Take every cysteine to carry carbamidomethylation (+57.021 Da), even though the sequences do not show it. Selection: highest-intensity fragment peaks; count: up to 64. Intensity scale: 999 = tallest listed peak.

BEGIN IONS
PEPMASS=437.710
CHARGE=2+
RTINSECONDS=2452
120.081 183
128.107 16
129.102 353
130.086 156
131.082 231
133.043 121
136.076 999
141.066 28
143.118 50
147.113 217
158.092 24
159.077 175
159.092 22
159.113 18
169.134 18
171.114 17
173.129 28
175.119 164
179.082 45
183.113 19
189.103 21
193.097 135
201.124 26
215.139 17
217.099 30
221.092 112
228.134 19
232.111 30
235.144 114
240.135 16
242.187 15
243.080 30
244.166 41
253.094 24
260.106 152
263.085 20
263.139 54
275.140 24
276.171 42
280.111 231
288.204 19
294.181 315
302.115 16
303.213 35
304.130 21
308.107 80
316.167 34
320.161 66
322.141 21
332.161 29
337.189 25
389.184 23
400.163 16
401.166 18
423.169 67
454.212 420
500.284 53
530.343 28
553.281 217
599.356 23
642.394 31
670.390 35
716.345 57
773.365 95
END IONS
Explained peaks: 147.113 y(1), 294.181 y(2), 454.212 y(3), 553.281 y(4), 716.345 y(5), 773.365 y(6), 159.077 b(2), 322.141 b(3), 129.102 y(1)-H2O, 130.086 y(1)-NH3, 276.171 y(2)-H2O, 141.066 b(2)-H2O, 304.130 b(3)-H2O, 131.082 a(2), 193.097 int(GY-CO), 221.092 int(GY), 232.111 int(VC-CO), 235.144 int(YV-CO), 260.106 int(VC), 263.139 int(YV), 280.111 int(CF-CO), 308.107 int(CF), 320.161 int(GYV), 423.169 int(YVC), 120.081 Imm-F, 133.043 Imm-C(cam), 136.076 Imm-Y
Best candidate: TGYVCFK 99%
Molecular formula: C40H59N9O11S | Explained intensity: 81% | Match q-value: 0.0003 | Protein match: BNR domain protein (TDE_2709, Q73J67) | Precursor neutral mass: 873.405 Da | Order not fixed by the main ion series: none

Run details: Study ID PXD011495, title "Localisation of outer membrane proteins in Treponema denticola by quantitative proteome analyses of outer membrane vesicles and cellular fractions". Biological source: Treponema denticola ATCC 35405. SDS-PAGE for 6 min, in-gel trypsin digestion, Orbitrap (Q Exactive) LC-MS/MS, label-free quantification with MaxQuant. Experimental condition: strain: ATCC 35405. Protein cleavage by trypsin. The instrument was Q Exactive, and the fragmentation method was HCD.